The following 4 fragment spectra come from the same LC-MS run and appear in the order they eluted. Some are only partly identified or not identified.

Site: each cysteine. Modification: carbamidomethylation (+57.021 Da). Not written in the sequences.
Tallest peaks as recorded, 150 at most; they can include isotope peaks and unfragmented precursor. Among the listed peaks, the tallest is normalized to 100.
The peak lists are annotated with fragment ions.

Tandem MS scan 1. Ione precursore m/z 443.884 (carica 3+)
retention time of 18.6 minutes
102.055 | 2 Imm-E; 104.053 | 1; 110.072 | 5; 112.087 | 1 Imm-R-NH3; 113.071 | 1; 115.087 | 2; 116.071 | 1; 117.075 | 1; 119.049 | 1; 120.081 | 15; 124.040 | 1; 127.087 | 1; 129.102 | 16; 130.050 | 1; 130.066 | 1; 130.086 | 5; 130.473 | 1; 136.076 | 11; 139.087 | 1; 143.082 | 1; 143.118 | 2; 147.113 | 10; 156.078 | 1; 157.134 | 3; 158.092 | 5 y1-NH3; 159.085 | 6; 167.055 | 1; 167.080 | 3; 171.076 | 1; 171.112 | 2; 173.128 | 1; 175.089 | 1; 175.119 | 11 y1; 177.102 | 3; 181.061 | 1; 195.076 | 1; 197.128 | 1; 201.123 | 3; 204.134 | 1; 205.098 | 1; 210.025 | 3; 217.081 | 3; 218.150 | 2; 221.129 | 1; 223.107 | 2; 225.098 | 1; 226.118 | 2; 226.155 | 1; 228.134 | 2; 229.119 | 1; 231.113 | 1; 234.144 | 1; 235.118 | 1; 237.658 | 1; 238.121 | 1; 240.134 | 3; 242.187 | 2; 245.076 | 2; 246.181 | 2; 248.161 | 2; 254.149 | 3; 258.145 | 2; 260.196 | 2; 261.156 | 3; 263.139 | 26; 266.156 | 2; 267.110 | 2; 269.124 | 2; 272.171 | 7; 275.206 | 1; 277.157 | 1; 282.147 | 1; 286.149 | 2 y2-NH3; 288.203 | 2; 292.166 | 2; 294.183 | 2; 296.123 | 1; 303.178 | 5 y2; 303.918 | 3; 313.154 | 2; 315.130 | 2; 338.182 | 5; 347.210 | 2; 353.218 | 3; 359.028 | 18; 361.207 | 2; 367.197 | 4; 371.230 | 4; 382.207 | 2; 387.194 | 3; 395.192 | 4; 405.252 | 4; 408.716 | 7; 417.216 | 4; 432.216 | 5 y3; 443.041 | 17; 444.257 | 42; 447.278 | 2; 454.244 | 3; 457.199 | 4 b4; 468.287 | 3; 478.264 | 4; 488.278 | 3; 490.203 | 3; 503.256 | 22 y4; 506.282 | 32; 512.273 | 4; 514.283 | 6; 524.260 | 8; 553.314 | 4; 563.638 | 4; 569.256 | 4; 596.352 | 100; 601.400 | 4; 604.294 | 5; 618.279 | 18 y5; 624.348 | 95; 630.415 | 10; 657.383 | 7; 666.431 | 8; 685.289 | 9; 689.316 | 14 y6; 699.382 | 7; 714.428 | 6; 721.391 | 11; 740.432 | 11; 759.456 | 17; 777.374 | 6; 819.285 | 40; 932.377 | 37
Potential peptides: {"NVQDAIADAEQR": "strong"}
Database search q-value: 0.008
Protein match: Keratin, type II cytoskeletal 2 epidermal (KRT2, P35908)
Order not shown by the fragments: N1-D4, A5-I6

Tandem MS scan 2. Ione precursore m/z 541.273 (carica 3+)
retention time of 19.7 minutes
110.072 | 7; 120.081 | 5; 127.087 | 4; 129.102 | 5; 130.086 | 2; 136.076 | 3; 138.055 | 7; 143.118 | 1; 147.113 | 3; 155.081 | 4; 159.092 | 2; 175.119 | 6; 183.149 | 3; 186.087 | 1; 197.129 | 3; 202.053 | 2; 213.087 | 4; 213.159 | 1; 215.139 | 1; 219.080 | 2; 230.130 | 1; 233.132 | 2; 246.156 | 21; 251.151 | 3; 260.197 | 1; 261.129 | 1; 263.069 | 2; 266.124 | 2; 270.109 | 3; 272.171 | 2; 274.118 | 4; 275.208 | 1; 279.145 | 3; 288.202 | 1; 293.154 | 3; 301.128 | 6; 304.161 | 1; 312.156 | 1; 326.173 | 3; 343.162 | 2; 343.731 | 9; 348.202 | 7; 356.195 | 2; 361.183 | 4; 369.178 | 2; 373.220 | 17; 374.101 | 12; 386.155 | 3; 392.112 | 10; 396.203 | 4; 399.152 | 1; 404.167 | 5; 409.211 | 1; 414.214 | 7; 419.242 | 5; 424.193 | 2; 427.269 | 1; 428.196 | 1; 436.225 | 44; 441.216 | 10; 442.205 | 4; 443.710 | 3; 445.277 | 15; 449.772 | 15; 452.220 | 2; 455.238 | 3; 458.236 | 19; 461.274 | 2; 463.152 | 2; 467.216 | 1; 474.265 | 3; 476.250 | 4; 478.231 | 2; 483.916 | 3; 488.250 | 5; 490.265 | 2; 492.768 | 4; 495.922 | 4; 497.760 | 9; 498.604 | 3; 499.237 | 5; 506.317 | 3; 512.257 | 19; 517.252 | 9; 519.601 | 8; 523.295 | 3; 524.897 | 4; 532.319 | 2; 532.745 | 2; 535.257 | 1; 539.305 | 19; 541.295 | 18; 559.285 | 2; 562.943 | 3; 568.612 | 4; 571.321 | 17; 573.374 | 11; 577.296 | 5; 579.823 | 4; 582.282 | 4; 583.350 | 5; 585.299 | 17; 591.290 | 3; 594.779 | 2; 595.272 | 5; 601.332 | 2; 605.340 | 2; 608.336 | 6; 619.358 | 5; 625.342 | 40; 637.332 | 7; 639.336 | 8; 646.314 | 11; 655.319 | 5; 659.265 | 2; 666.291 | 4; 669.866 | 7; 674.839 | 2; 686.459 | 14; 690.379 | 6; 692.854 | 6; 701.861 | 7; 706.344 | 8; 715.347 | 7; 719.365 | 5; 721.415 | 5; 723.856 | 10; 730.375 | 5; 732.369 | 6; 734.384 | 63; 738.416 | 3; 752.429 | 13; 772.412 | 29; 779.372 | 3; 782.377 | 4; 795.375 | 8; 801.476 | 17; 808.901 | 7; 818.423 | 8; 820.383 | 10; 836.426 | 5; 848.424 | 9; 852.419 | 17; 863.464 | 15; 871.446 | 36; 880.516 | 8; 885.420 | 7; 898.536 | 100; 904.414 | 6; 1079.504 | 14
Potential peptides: no peptide assigned

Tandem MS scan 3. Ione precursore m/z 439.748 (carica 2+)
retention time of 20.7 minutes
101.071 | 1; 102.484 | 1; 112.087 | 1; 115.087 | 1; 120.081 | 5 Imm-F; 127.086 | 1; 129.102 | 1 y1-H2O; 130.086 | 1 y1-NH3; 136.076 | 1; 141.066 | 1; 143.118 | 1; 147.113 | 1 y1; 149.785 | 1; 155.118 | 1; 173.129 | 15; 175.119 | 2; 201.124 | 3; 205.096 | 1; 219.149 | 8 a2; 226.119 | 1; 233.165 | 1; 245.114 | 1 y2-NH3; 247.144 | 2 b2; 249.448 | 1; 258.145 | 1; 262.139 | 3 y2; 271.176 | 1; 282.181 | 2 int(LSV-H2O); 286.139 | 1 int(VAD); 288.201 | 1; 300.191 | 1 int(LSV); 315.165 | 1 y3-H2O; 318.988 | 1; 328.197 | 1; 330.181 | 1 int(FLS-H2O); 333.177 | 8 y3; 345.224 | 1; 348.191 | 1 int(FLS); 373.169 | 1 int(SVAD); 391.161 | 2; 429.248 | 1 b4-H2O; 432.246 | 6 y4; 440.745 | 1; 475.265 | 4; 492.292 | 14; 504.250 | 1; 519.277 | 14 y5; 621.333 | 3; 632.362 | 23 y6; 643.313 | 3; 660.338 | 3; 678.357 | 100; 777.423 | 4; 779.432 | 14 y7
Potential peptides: {"VFLSVADK": "strong"}
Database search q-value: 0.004
Protein match: Carbamoyl phosphate synthase arginine-specific large chain, chloroplastic (PPAR00522_LOCUS9383, A0A7S0YCQ4)
Order not shown by the fragments: none
Probably mixed in: TVGEFGLR [z=2] - 175.12 y1; 201.12 b2; 258.15 b3; 288.20 y2; 345.22 y3; 492.29 y4; 621.33 y5; 678.36 y6; 777.42 y7

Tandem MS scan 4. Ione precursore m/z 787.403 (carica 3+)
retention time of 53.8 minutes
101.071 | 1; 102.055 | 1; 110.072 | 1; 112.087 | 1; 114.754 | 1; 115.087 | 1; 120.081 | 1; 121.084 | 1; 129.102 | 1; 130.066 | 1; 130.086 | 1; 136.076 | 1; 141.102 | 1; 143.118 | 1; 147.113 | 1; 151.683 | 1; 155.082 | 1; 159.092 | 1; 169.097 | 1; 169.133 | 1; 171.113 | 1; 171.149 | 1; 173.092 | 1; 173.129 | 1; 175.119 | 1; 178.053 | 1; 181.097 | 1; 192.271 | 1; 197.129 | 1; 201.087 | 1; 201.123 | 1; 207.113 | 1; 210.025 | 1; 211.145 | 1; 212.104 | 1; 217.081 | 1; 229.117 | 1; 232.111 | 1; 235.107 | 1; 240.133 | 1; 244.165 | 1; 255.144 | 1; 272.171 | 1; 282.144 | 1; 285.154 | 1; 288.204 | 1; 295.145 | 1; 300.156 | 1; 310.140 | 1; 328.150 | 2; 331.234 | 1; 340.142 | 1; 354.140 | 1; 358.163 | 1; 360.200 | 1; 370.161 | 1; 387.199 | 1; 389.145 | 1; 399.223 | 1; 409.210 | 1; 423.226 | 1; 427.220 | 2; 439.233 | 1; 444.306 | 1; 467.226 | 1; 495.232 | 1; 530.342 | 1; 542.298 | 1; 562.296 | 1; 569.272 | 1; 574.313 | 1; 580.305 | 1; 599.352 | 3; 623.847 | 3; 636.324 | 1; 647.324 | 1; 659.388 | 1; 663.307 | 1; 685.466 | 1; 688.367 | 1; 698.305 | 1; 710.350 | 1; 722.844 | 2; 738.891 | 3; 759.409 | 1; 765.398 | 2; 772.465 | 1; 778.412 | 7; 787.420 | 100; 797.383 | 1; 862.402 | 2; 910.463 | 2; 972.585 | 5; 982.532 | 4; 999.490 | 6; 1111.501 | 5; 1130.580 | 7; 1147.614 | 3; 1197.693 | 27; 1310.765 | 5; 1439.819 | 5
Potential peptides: not identified

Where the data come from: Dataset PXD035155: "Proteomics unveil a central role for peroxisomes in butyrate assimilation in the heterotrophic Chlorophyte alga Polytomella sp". The origin of the sample is Polytomella sp. SAG 198.80. The sample: strain: SAG 198.80; material: cells; medium: HBP medium with butyrate (1 gC/L); time: exponential growth phase. Protease: trypsin. Which instrument? Q Exactive HF.